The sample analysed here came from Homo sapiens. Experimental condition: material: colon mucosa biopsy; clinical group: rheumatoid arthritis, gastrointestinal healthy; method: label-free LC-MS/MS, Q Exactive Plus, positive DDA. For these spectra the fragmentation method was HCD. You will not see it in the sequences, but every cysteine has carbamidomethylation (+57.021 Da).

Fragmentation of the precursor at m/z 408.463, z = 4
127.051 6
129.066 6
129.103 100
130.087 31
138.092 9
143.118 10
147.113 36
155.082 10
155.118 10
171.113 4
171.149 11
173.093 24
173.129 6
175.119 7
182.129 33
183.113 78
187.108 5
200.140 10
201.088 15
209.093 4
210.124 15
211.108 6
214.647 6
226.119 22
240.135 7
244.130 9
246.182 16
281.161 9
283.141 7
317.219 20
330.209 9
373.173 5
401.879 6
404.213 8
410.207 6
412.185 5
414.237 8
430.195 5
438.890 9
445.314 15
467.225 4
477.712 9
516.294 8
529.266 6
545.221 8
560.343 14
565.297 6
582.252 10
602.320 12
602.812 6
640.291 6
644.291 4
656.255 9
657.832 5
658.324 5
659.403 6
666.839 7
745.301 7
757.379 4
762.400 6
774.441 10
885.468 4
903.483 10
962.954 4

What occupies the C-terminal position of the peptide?
Residue: lysine (K).

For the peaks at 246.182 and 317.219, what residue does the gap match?
They sit 71.037 apart, and that matches alanine (A) (residue mass 71.037).

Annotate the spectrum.
m/z 147.113: y_1
m/z 246.182: y_2
m/z 317.219: y_3
m/z 445.314: y_4
m/z 560.343: y_5
m/z 659.403: y_6
m/z 330.209: y_6++
m/z 774.441: y_7
m/z 903.483: y_8
m/z 516.294: y_9++
m/z 602.320: y_11++
m/z 401.879: y_11+++
m/z 666.839: y_12++
m/z 129.103: y_1-H2O
m/z 130.087: y_1-NH3
m/z 214.647: y_4-NH3++
m/z 885.468: y_8-H2O
m/z 565.297: y_10-NH3++
m/z 657.832: y_12-H2O++
m/z 658.324: y_12-NH3++
m/z 210.124: b_2-H2O
m/z 211.108: b_2-NH3
m/z 281.161: b_3-H2O
m/z 410.207: b_4-H2O
m/z 467.225: b_5-H2O
m/z 582.252: b_6-H2O
m/z 477.712: b_9-H2O++
m/z 200.140: a_2
m/z 373.173: int(DKE)
m/z 414.237: int(VDKA)
m/z 430.195: int(EGDK)

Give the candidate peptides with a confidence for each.
QVAEGDKEDVDKAVK [very high]

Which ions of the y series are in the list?
y1, y2, y3, y4, y5, y6, y7, y8, y9, y11 and y12.

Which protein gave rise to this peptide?
Aldehyde dehydrogenase, mitochondrial (ALDH2, P05091), residues 67 to 81.